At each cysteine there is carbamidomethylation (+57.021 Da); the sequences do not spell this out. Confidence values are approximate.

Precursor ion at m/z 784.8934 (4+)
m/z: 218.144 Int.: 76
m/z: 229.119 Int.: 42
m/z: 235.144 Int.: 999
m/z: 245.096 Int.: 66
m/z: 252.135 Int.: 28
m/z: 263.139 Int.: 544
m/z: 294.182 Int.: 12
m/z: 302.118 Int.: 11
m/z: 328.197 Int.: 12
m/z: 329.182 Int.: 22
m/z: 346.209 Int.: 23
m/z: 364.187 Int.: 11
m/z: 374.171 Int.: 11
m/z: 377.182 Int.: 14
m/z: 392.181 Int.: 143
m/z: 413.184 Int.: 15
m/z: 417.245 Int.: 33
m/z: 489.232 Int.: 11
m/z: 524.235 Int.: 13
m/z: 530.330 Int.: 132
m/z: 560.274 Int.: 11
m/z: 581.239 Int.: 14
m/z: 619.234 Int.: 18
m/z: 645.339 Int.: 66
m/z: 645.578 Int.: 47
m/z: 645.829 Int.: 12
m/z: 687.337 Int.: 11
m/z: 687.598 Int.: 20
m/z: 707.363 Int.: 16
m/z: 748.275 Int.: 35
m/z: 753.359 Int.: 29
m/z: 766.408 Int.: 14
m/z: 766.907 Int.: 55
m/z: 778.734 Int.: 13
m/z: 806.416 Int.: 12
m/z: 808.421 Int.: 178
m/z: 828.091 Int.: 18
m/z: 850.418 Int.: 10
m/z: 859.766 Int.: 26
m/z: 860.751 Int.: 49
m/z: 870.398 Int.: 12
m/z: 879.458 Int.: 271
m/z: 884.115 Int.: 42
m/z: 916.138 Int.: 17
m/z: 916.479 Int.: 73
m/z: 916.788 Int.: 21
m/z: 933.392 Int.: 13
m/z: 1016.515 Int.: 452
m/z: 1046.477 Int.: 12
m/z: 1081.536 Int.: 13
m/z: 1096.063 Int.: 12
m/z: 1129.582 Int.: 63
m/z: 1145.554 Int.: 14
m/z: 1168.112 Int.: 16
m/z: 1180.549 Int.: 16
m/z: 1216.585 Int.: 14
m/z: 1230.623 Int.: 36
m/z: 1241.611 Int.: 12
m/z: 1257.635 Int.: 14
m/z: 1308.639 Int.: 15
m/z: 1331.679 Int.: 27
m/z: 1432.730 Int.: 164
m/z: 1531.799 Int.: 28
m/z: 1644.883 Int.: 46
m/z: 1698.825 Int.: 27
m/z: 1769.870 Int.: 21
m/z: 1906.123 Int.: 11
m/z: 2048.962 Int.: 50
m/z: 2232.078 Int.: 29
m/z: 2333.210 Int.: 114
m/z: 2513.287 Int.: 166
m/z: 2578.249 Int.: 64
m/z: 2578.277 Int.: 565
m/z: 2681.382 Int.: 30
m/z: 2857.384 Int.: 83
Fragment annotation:
m/z 346.21: y3
m/z 417.25: y4
m/z 530.33: y5
m/z 808.42: y7
m/z 879.46: y8
m/z 1016.52: y9
m/z 1129.58: y10
m/z 1331.68: y12
m/z 1432.73: y13
m/z 1531.80: y14
m/z 766.41: y14 2+
m/z 1644.88: y15
m/z 2333.21: y22
m/z 859.77: y24 3+
m/z 263.14: b2
m/z 392.18: b3
m/z 489.23: b4
m/z 560.27: b5
m/z 753.36: b21 3+
m/z 328.20: y3-H2O
m/z 329.18: y3-NH3
m/z 2513.29: y24-CH4SO
m/z 2681.38: y26-CH4SO
m/z 2857.38: y27-NH3
m/z 374.17: b3-H2O
m/z 235.14: a2
m/z 364.19: a3
m/z 229.12: internal VE
m/z 245.10: internal PM[Oxidation]
m/z 302.12: internal PM[Oxidation]G
m/z 413.18: internal PAPM[Oxidation]
m/z 619.23: internal PM[Oxidation]GSTE
Top hit: YVEPAPM[Oxidation]GSTEEGKLVTTTIHAYDLAQAK
Confidence: very strong
Mods: oxidation on M7
Chemical formula: C138H218N34O47S
Precursor error: +0.3 ppm
Explained intensity: 70%
Bonds covered: 16 of 28
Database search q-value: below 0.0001
Protein match: PHO88 protein (SMACR_08796, A0A8S8ZDN2)
Protein's organism: Sordaria macrospora

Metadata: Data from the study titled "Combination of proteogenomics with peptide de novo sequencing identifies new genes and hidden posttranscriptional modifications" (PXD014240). Material from Sordaria macrospora was analysed. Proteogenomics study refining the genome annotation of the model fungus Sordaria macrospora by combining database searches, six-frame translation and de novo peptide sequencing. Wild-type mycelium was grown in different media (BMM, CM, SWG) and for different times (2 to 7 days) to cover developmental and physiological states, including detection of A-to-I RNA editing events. Experimental condition: strain: R19027 (wild type); genotype: wild type; genome: PRJNA391581; material: mycelium; time: 7 days; medium: BMM liquid medium; method: trypsin digestion, pH 8. Peptides were produced with trypsin as the protease.